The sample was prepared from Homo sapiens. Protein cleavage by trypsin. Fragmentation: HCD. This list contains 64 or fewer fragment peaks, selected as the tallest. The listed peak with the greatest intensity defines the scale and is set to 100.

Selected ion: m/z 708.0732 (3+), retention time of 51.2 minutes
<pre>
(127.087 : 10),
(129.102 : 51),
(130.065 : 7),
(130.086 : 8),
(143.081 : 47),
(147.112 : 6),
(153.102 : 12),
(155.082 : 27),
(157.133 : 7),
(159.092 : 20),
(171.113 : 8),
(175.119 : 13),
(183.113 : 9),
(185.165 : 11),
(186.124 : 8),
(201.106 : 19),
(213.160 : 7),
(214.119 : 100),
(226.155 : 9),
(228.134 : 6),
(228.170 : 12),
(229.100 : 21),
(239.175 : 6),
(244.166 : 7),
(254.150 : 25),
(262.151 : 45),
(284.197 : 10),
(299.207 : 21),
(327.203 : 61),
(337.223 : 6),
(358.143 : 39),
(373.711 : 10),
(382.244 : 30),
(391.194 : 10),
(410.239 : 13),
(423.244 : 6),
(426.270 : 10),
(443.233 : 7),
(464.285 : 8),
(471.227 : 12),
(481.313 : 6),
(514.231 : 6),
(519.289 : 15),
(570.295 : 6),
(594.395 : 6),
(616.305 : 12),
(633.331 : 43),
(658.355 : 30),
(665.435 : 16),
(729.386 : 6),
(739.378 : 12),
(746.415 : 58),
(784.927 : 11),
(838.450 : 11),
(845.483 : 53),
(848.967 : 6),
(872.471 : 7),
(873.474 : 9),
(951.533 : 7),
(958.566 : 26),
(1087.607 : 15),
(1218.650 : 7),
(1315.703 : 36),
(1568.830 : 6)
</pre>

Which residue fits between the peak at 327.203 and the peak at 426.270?
The separation is 99.067, consistent with valine (V) at residue mass 99.068.

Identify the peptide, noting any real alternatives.
[Carbamyl]-VAIVKPGVPMEIVLNKESR
Match confidence: 99%
Other possibilities: none in contention

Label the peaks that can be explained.
internal-PG-CO at 127.087, b1 at 143.081, internal-PG at 155.082, y1 at 175.119, internal-IV-CO at 185.165, a2 at 186.124, internal-PM-CO at 201.106, internal-IV at 213.160, b2 at 214.119, internal-KP at 226.155, internal-LN at 228.134, internal-VK at 228.170, internal-PM at 229.100, internal-PGV at 254.150, y2 at 262.151, internal-AIV at 284.197, a3 at 299.207, b3 at 327.203, internal-PME at 358.143, y6++ at 373.711, internal-VKPG at 382.244, y3 at 391.194, y7++ at 423.244, b4 at 426.270, internal-PMEI at 471.227, y4 at 519.289, internal-PMEIV at 570.295, y5-NH3 at 616.305, y5 at 633.331, y11++ at 658.355, y6-NH3 at 729.386, y6 at 746.415, y14++ at 784.927, y7 at 845.483, y15++ at 848.967, y8 at 958.566, y9 at 1087.607, y10 at 1218.650, y11 at 1315.703

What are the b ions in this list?
b1, b2, b3 and b4.

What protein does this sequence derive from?
Hypoxia up-regulated protein 1 (HYOU1, Q9Y4L1), residues 47 to 65.

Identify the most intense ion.
Identity of m/z 214.119: b2 - the first 2 residues (VA), charge 1+.

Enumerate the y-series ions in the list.
y1, y2, y3, y4, y5, y6, y7, y8, y9, y10, y11, y14 and y15.